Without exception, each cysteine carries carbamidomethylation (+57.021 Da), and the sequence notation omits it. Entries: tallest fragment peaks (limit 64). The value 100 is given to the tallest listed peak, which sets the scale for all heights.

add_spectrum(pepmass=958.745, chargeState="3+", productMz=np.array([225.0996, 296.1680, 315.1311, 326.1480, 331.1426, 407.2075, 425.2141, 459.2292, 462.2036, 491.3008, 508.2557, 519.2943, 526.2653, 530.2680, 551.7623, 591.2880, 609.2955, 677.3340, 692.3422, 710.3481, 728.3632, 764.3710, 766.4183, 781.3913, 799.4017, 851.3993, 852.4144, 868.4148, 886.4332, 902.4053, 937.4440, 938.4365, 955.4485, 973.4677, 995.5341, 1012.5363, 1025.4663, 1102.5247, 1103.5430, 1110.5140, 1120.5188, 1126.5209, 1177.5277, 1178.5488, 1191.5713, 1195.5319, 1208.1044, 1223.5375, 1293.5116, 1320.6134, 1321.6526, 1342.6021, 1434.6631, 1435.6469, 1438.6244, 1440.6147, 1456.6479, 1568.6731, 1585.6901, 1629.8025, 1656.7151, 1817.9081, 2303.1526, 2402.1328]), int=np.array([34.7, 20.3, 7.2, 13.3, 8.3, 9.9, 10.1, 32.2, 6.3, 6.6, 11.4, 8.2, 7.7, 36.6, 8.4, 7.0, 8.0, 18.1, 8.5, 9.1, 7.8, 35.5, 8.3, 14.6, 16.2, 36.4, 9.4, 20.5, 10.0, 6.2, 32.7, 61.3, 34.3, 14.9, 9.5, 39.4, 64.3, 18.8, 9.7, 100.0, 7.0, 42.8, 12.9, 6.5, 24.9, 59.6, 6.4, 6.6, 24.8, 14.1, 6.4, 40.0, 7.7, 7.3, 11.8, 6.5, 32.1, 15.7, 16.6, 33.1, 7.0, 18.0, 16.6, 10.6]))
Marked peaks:
225.10: b2
296.17: y2
315.13: internal-AEN
326.15: b3
407.21: b4-H2O
425.21: b4
459.23: y3
462.20: internal-FAEN
508.26: b5-H2O
526.27: b5
530.27: y4
551.76: b11-H2O++
609.30: b6-H2O
677.33: y5
710.35: b7-H2O
728.36: b7
764.37: y6
781.39: b8-H2O
799.40: b8
851.40: y7
868.41: b9-H2O
886.43: b9
902.41: y16-H3PO4++
938.44: y8
955.45: b10-H2O
973.47: b10
1025.47: y9
1102.52: b11-H2O
1120.52: b11
1126.52: y10
1191.57: b12
1195.53: y11-H3PO4
1293.51: y11
1320.61: b13
1342.60: y12-H3PO4
1434.66: b14
1456.65: y13-H3PO4
1585.69: y14-H3PO4
1656.72: y15-H3PO4
Best candidate: SHTVTTTASSFAENFS(+79.97)TSSSSFAYDR(+6.02)
P(correct): 0.95
Could also be: none in contention
Calculated mass: 2873.2125 Da
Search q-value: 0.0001
Protein match: CKLF-like MARVEL transmembrane domain-containing protein 8 (CMTM8, Q8IZV2)
Location: 9-34
Species: Homo sapiens
Residues the ladder does not order: S1-H2, D25-R26

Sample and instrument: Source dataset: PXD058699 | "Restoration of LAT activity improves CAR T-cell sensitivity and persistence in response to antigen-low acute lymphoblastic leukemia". The sample was prepared from Homo sapiens. Proteins were subjected to digestion with trypsin. The peptides were measured on Q Exactive HF-X. Fragments with a clear isotope pattern were recalculated as singly charged ions.